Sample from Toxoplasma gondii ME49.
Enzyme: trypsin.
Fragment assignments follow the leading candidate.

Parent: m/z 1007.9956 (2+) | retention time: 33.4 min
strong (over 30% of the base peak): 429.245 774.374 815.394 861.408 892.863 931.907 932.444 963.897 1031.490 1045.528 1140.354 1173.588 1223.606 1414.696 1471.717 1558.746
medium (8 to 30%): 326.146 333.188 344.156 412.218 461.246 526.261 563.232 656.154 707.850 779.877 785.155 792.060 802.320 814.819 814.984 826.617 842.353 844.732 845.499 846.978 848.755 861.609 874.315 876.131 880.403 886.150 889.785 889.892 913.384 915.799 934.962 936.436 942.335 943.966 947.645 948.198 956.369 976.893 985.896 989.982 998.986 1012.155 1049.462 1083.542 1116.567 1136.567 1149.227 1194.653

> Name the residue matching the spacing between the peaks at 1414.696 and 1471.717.
The spacing of 57.021 matches glycine (G), whose residue mass is 57.021.

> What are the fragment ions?
  333.188 y(3)
  461.246 y(5)
  774.374 y(8)
  861.408 y(9)
  932.444 y(10)
  1045.528 y(11)
  1116.567 y(12)
  1173.588 y(13)
  1414.696 y(16)
  707.850 y(16)++
  1471.717 y(17)
  1558.746 y(18)
  779.877 y(18)++
  815.394 y(19)++
  943.966 y(22)++
  1083.542 b(14)
  934.962 y(22)-H2O++
  526.261 b(7)-H2O
  1136.567 b(15)-H2O
  1223.606 b(16)-H2O
  998.986 parent-H2O++

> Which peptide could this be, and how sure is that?
GALSGASGPGSGALASPSEGASAR - very strong

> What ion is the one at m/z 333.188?
Peak at m/z 333.188, assigned y(3): the last 3 residues (SAR), charge 1+.